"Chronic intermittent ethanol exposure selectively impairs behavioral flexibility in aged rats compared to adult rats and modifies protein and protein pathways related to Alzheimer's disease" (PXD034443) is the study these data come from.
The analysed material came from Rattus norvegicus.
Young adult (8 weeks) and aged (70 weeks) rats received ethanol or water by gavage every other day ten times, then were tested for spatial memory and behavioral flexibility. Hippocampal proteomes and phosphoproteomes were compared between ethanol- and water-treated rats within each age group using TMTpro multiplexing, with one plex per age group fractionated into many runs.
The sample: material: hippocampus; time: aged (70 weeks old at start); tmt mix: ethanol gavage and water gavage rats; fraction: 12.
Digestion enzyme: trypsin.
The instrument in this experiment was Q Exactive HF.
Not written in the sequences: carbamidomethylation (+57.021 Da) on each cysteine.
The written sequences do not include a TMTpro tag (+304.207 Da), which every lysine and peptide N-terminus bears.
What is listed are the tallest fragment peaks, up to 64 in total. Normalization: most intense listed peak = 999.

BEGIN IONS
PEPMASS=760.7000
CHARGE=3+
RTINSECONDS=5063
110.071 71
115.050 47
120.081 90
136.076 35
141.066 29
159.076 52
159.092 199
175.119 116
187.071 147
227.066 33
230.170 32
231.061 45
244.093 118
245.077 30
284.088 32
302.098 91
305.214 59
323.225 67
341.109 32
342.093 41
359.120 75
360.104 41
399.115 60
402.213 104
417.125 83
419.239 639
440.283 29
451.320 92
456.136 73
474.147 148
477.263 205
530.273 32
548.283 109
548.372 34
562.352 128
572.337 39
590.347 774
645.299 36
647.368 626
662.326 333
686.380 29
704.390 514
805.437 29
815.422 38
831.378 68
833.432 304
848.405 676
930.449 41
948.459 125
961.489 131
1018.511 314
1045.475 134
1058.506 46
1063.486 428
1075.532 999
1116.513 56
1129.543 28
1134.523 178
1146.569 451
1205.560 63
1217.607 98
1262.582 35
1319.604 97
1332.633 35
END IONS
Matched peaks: 175.119 is y1, 419.239 is y3, 548.283 is y4, 662.326 is y5, 848.405 is y6, 961.489 is y7, 1018.511 is y8, 1075.532 is y9, 1146.569 is y10, 1217.607 is y11, 1332.633 is y12, 477.263 is b2, 590.347 is b3, 647.368 is b4, 704.390 is b5, 833.432 is b6, 948.459 is b7, 1063.486 is b8, 1134.523 is b9, 1205.560 is b10, 1262.582 is b11, 1319.604 is b12, 402.213 is y3-17, 530.273 is y4-18, 645.299 is y5-17, 831.378 is y6-17, 1058.506 is y9-17, 1129.543 is y10-17, 572.337 is b3-18, 686.380 is b5-18, 815.422 is b6-18, 930.449 is b7-18, 1045.475 is b8-18, 1116.513 is b9-18, 562.352 is a3, 805.437 is a6, 115.050 is GG internal, 159.076 is GE-28 internal, 187.071 is GE internal, 227.066 is ED-18 internal, 231.061 is DD internal, 244.093 is NE internal, 245.077 is ED internal, 284.088 is GED-18 internal, 302.098 is GED internal, 342.093 is EDD-18 internal, 359.120 is GGED internal, 360.104 is EDD internal, 417.125 is GEDD internal, 120.081 is immonium F, 159.092 is immonium W, 305.214 is intact tag
Proposed peptide: N[+0.9840]GLGGEDDAAGGLWNEPFR (confidence 98%)
Modifications: deamidation on N1
Theoretical neutral mass: 2279.0779 Da
Precursor error: +0.1 ppm
Bonds covered: 16 of 18
Protein match: Non-lysosomal glucosylceramidase (Gba2, Q5M868)